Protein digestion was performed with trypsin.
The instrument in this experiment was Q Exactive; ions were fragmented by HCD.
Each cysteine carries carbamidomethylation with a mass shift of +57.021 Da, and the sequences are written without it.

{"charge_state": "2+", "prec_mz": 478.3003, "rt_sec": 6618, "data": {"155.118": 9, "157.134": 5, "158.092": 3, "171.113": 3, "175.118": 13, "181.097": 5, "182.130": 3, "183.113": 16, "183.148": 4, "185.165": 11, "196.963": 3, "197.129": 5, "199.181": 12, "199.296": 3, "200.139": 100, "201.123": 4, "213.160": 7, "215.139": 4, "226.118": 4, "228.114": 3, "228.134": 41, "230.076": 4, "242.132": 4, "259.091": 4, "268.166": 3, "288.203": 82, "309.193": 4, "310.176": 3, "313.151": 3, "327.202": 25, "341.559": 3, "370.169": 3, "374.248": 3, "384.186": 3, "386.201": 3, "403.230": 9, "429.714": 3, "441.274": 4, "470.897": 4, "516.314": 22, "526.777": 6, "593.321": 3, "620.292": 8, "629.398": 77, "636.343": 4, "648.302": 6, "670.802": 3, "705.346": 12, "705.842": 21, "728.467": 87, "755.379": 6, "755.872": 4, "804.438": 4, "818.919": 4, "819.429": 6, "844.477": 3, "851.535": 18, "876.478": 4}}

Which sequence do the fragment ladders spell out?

The precursor is at m/z 478.3003, its charge is 2+, and its neutral mass is 954.586 Da.

y fragments, read from the C-terminus, starting with one water and one proton (19.018):
y1 175.118: +156.100 = R
y2 288.203: +113.085 = L/I
y3 403.230: +115.027 = D
y4 516.314: +113.084 = L/I
y5 629.398: +113.084 = L/I
y6 728.467: +99.069 = V
From the last y ion to the whole peptide (MH+): 227.13 = perhaps A + R, or L/I + N, or Q + V (order unknown)

b ladder from the N-terminus, baseline proton = 1.007:
b2 228.134: +227.127 = perhaps A + R, or L/I + N, or Q + V (order unknown)
b3 327.202: +99.068 = V

The steps fix [227.127 Da]VLLDLR, where a mass stands for residues that they leave open. L stands for leucine or isoleucine, which have the same mass.

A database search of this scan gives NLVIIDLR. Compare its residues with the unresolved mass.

NL weighs 227.127, for the gap of 227.127.
Whole peptide: calculated 954.586 Da, measured 954.586.

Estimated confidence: 0.99
Peak labels: 175.118 y1; 288.203 y2; 403.230 y3; 516.314 y4; 629.398 y5; 728.467 y6; 228.134 b2; 327.202 b3; 158.092 y1-NH3; 386.201 y3-NH3; 309.193 b3-H2O; 310.176 b3-NH3; 200.139 a2; 185.165 LV-CO internal; 213.160 LV internal